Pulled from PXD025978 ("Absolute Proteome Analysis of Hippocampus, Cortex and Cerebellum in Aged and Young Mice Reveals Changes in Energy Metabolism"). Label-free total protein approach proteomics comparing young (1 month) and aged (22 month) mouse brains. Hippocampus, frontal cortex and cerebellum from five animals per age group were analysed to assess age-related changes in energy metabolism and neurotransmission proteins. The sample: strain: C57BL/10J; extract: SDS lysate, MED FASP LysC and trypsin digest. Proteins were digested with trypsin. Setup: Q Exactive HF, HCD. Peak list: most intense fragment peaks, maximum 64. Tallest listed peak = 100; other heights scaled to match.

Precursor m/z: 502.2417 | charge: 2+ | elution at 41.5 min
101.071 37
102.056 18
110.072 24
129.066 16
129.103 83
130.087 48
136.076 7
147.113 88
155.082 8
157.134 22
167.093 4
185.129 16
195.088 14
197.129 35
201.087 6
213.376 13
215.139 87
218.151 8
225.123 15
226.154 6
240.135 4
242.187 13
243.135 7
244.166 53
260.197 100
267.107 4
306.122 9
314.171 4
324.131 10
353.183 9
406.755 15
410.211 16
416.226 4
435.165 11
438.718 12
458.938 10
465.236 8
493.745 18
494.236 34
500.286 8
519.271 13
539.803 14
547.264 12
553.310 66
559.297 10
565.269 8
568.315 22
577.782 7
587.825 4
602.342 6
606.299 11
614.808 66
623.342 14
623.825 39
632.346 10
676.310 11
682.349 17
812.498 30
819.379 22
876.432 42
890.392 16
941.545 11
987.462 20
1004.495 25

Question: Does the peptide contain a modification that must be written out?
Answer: No reportable modification.

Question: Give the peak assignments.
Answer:
102.06  imm E
129.10  y1-H2O
130.09  y1-NH3
147.11  y1
157.13  a2
185.13  b2
226.15  y2-H2O
244.17  y2
314.17  b3
890.39  y8

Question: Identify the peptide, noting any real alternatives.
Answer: IAELCDDPK (prob. 98%)